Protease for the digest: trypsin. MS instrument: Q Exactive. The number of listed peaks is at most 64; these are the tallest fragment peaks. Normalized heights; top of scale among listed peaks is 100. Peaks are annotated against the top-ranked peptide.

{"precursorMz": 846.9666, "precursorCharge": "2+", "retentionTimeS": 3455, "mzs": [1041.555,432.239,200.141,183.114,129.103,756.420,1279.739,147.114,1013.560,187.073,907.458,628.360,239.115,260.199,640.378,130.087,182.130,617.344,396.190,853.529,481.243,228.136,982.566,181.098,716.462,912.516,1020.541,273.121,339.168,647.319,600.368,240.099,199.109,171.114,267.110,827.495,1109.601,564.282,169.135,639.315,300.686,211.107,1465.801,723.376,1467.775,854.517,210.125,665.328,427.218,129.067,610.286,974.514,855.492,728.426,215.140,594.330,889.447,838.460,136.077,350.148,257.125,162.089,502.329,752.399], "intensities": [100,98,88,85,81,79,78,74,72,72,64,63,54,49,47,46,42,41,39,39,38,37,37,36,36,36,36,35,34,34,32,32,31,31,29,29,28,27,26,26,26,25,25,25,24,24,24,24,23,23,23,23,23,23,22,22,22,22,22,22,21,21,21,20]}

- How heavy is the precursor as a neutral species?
  Result 1691.919 Da; calc: (m/z − 1.00728) × 2.

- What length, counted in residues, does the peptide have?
  Its length is 15 residues.

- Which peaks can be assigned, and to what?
  m/z 129.103: y(1)-H2O+
m/z 130.087: y(1)-NH3+
m/z 147.114: y(1)+
m/z 200.141: a(2)+
m/z 210.125: b(2)-H2O+
m/z 211.107: b(2)-NH3+
m/z 228.136: b(2)+
m/z 260.199: y(2)+
m/z 396.190: b(4)-H2O+
m/z 481.243: int(EHTI)
m/z 502.329: y(4)+
m/z 564.282: int(PTVEH)
m/z 640.378: y(11)++
m/z 665.328: int(PTVEHT)
m/z 716.462: y(6)+
m/z 838.460: precursor-NH3++
m/z 853.529: y(7)+
m/z 982.566: y(8)+
m/z 1279.739: y(11)+
m/z 1465.801: y(13)+

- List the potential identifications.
  QVGEPTVEHTIEILK (secure)

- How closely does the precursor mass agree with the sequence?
  Expected m/z 846.9620; deviation +5.5 ppm.

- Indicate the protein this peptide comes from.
  ATP-dependent Clp protease ATP-binding subunit ClpC1 (clpC1, A0R574), residues 346 to 360.

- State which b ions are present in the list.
  b2.